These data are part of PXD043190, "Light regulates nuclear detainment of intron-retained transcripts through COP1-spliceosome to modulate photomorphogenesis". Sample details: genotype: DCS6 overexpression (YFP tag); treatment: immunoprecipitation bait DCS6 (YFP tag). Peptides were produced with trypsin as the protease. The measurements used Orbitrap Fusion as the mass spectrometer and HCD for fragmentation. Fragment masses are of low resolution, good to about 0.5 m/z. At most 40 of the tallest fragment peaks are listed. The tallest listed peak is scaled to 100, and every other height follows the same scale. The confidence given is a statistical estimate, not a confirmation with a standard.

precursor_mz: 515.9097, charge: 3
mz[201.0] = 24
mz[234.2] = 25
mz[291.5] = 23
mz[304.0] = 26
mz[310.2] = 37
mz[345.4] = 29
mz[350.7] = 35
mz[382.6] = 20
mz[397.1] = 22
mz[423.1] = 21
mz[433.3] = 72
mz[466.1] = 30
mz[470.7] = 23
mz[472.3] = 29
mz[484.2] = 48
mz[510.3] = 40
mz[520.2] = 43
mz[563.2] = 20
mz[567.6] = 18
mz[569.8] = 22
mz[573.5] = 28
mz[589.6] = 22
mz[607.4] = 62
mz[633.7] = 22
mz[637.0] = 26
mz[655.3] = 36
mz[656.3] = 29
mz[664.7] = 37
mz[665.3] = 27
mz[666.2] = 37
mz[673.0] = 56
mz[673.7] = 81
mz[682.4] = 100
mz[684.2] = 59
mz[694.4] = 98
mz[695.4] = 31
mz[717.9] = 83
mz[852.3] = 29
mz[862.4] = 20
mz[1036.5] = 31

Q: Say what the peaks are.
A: 694.4 is y(7); 673.7 is y(14)++; 433.3 is y(4); 607.4 is y(6); 684.2 is b(7); 520.2 is y(5); 1036.5 is y(11); 695.4 is y(7) isotope; 852.3 is b(9); 234.2 is y(2); 201.0 is b(2); 470.7 is b(10)++; 862.4 is y(9)

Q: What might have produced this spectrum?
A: {"SIDGHSSPASSSAQSK": 0.99}

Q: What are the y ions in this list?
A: y2, y4, y5, y6, y7, y9, y11 and y14.